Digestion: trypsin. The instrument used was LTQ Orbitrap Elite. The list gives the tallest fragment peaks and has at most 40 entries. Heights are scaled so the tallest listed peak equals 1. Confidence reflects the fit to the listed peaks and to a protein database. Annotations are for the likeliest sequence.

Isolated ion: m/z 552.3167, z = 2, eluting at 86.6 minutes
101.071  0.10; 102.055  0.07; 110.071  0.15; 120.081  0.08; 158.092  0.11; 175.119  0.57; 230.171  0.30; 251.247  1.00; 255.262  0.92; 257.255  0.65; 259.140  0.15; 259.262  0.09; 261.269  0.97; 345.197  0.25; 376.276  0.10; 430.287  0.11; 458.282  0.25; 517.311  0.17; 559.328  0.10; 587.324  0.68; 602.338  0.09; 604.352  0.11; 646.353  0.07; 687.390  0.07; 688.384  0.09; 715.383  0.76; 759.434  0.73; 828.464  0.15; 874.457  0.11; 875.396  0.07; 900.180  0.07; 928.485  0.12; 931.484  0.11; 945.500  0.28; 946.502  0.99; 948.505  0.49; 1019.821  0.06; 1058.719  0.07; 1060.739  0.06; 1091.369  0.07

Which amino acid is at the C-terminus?
R, arginine.

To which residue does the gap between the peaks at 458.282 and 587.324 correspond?
A gap of 129.042 fits glutamate (E), residue mass 129.043.

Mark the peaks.
175.119 is y1, 517.311 is y4, 646.353 is y5, 759.434 is y6, 345.197 is b1, 458.282 is b2, 587.324 is b3, 715.383 is b4, 828.464 is b5, 158.092 is y1-NH3, 259.140 is y2-NH3, 430.287 is a2, 559.328 is a3, 687.390 is a4, 101.071 is imm Q, 102.055 is imm E, 230.171 is intact tag

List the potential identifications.
[+229.1629]-DIEQLTR - 95%